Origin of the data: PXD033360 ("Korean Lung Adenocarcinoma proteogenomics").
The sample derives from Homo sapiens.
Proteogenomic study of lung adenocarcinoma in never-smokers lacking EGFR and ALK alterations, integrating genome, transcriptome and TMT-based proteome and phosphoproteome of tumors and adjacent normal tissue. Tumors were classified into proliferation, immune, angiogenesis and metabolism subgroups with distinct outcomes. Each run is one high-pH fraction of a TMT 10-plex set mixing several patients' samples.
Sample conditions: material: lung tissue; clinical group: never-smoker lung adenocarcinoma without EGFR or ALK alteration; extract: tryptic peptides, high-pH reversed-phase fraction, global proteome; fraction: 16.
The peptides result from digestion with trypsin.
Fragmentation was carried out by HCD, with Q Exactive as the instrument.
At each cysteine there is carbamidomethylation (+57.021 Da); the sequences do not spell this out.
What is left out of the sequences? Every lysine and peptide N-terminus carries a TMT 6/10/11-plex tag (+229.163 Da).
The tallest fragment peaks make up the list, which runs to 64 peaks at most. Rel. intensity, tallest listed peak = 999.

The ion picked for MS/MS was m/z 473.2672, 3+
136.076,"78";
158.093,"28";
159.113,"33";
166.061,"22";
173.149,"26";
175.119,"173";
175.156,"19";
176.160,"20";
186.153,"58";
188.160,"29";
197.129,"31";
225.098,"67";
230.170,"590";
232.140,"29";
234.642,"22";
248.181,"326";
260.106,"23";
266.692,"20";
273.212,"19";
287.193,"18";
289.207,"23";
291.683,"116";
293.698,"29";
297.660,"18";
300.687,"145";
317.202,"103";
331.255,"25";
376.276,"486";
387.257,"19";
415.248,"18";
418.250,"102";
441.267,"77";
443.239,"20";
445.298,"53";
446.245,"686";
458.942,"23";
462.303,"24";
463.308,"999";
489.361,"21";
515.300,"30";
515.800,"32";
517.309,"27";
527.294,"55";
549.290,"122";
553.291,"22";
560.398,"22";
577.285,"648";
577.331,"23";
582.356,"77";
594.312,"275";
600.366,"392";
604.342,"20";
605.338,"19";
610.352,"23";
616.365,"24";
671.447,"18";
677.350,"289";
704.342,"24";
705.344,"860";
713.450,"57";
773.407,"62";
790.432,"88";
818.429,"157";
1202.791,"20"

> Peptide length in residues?
It contains 8 residues.

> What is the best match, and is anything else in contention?
SEMQIHSK [99%]

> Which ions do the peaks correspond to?
* 225.098 = internal HS
* 230.170 = intact tag
* 260.106 = internal MQ
* 289.207 = a1
* 291.683 = y3-H2O(2+)
* 300.687 = y3(2+)
* 317.202 = b1
* 376.276 = y1
* 418.250 = a2
* 445.298 = y2-H2O
* 446.245 = b2
* 463.308 = y2
* 549.290 = a3
* 577.285 = b3
* 582.356 = y3-H2O
* 600.366 = y3
* 677.350 = a4
* 705.344 = b4
* 713.450 = y4
* 790.432 = a5
* 818.429 = b5

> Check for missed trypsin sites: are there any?
None.

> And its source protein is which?
Zinc finger protein 384 (ZNF384, Q8TF68), residues 241 to 248; number of other genes with the same peptide: 1.

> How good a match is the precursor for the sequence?
With a calculated m/z of 473.2673, the error comes to -0.2 ppm.

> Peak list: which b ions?
b1, b2, b3, b4 and b5.